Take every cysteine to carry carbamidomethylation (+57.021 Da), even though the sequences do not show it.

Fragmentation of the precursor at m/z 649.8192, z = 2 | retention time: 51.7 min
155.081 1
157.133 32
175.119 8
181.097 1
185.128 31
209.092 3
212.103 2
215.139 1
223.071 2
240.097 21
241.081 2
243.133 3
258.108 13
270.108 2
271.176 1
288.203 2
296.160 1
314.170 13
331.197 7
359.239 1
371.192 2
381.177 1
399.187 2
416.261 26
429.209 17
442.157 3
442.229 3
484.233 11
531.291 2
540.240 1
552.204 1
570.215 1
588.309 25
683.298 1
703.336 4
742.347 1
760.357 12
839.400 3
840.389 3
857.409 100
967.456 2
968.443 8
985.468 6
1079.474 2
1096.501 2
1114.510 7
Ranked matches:
  ALEQPGDGDGAIR: 99%
Elemental formula: C53H87N17O21
Backbone bonds with an ion: 11 of 12
Observed mass: 1297.624 Da
Ion assignments:
155.081 1 int(PG)
157.133 32 a_2+
175.119 8 y_1+
181.097 1 ?
185.128 31 b_2+
209.092 3 ?
212.103 2 ?
215.139 1 int(LE-CO)
223.071 2 ?
240.097 21 int(EQ-H2O)
241.081 2 ?
243.133 3 int(LE)
258.108 13 int(EQ)
270.108 2 int(PGD)
271.176 1 y_2-NH3+
288.203 2 y_2+
296.160 1 b_3-H2O+
314.170 13 b_3+
331.197 7 ?
359.239 1 y_3+
371.192 2 int(LEQ)
381.177 1 ?
399.187 2 ?
416.261 26 y_4+
429.209 17 y_9++
442.157 3 int(PGDGD)
442.229 3 b_4+
484.233 11 y_10-H2O++
531.291 2 y_5+
540.240 1 ?
552.204 1 ?
570.215 1 ?
588.309 25 y_6+
683.298 1 ?
703.336 4 y_7+
742.347 1 y_8-H2O+
760.357 12 y_8+
839.400 3 y_9-H2O+
840.389 3 y_9-NH3+
857.409 100 y_9+
967.456 2 y_10-H2O+
968.443 8 y_10-NH3+
985.468 6 y_10+
1079.474 2 ?
1096.501 2 y_11-H2O+
1114.510 7 y_11+

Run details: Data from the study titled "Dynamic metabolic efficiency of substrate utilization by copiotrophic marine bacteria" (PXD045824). The study covers Alteromonas macleodii and Ruegeria pomeroyi DSS-3. Experimental condition: strain: DSS-3; material: cells; medium: acetate. The proteins had been digested by trypsin. For these measurements the instrument was Orbitrap Fusion.